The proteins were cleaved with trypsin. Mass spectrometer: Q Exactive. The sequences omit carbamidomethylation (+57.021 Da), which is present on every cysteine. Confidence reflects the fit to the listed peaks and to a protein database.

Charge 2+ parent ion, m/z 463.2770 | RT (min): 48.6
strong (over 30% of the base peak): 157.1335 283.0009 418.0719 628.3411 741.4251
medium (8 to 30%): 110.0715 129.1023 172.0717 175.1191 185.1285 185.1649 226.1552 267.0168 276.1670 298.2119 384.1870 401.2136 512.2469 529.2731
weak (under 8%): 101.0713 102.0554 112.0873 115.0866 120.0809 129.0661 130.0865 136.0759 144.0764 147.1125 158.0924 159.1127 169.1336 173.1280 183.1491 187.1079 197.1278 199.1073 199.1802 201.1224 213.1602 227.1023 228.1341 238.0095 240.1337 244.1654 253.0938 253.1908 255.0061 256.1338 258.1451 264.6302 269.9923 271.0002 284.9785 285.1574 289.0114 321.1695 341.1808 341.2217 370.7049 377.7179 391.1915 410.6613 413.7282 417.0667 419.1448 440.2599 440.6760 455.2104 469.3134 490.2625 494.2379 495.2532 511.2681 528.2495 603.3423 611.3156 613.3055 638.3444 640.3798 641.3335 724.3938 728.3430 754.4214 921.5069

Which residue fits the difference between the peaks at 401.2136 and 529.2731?
The peaks are 128.0595 apart, matching glutamine (Q) with residue mass 128.0586.

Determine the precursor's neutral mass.
A neutral mass of 924.539 Da follows from (m/z − 1.00728) × 2.

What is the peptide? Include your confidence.
AIIVQPER
How sure: 98%

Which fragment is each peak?
741.4251 y6+; 628.3411 y5+; 157.1335 a2+; 529.2731 y4+; 185.1285 b2+; 401.2136 y3+; 175.1191 y1+; 185.1649 int IV-CO; 384.1870 y3-NH3+; 298.2119 b3+; 512.2469 y4-NH3+; 101.0713 imm. Q; 213.1602 int IV; 227.1023 int PE; 199.1073 int PE-CO; 102.0554 imm. E; 256.1338 y4-H2O++; 611.3156 y5-NH3+; 724.3938 y6-NH3+; 158.0924 y1-NH3+; 112.0873 imm. R-NH3; 228.1341 int VQ

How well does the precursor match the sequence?
From the calculated m/z, 463.2769, an error of +0.2 ppm follows.